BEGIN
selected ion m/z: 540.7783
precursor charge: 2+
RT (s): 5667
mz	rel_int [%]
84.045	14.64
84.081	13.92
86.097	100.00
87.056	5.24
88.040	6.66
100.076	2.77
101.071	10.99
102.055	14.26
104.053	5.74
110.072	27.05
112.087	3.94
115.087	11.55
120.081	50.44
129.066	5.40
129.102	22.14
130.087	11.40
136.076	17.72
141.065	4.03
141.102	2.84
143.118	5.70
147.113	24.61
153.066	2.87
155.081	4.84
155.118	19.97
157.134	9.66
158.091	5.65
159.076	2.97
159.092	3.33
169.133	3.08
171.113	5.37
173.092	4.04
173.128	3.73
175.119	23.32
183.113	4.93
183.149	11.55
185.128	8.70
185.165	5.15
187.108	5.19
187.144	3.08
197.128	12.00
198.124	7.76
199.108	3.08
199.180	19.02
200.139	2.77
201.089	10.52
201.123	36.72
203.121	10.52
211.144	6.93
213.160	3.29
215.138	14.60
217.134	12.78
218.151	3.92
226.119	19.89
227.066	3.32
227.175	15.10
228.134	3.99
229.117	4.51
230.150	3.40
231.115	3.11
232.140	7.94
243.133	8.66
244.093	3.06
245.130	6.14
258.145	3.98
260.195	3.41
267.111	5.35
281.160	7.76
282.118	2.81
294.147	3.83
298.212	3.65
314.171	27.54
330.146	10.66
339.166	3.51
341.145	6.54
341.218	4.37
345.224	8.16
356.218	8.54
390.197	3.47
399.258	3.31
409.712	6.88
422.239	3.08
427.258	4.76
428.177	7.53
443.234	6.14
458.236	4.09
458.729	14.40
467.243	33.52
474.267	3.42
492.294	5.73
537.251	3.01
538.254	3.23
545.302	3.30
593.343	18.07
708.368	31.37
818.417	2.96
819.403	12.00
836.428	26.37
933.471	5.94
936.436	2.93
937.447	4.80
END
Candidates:
* FPQDTFLGR | firm
Modified residues: none
Molecular formula: C50H73N13O14
Calculated mass: 1079.5400 Da
Mass error: +1.9 ppm
Bonds covered: 8 of 8
Source protein: Sideroflexin-5 (sfxn-5, Q5FC79)
Residues: 23-31
Organism: Caenorhabditis elegans
Neutral mass: 1079.542 Da
Ion assignments: imm Q-NH3 at 84.045, imm L/I at 86.097, imm D at 88.040, imm Q at 101.071, imm R-NH3 at 112.087, imm F at 120.081, y1-NH3 at 158.091, y1 at 175.119, a2 at 217.134, y2 at 232.140, b2 at 245.130, internal-PQD at 341.145, y3 at 345.224, y7-H2O(2+) at 409.712, y8-H2O(2+) at 458.236, y8-NH3(2+) at 458.729, y8(2+) at 467.243, y4 at 492.294, y5 at 593.343, y6 at 708.368, y7-H2O at 818.417, y7-NH3 at 819.403, y7 at 836.428, y8 at 933.471

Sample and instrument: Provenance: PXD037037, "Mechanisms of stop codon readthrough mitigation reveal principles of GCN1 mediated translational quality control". Species listed for the study: Caenorhabditis elegans and Homo sapiens. Protease for the digest: trypsin. Fragment spectra were generated by HCD and measured on Q Exactive HF.